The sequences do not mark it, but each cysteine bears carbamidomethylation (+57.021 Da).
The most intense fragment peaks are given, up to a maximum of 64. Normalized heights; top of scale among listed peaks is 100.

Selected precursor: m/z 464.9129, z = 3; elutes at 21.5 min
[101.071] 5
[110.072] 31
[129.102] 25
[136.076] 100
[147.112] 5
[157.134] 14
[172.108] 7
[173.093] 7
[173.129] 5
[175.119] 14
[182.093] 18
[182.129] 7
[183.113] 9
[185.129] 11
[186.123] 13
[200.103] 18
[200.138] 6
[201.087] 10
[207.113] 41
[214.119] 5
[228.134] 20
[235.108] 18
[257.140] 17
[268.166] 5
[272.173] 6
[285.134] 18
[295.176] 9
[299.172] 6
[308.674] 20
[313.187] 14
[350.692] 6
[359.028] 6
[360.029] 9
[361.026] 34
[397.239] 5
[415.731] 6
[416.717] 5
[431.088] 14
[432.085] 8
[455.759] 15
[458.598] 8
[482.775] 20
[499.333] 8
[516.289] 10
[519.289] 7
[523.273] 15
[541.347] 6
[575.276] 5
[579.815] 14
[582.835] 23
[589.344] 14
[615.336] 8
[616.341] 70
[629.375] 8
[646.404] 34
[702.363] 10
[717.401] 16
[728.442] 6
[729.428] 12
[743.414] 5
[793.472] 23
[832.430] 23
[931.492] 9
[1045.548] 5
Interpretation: YALNVDQGQTRK (almost certain, 99%)
Chemical formula: C59H97N19O20 | Intensity explained: 34% | Backbone bonds with an ion: 8 of 11 | Organism: Frankia alni | Neutral mass: 1391.717 Da
Fragment ions: immonium Q 101.07, y(1)-H2O 129.10, immonium Y 136.08, y(1) 147.11, a(2) 207.11, b(2) 235.11, y(5)++ 295.18, internal ALN 299.17, y(6)-NH3++ 350.69, y(7)++ 416.72, y(9)++ 523.27, y(10)++ 579.82, y(5) 589.34, y(11)++ 615.34, y(6) 717.40, y(7) 832.43, y(8) 931.49, y(9) 1045.55

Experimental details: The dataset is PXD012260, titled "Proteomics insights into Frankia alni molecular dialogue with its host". The specimen is from Frankia alni ACN14a. Enzymatic digestion was performed using trypsin. Instrument: Q Exactive.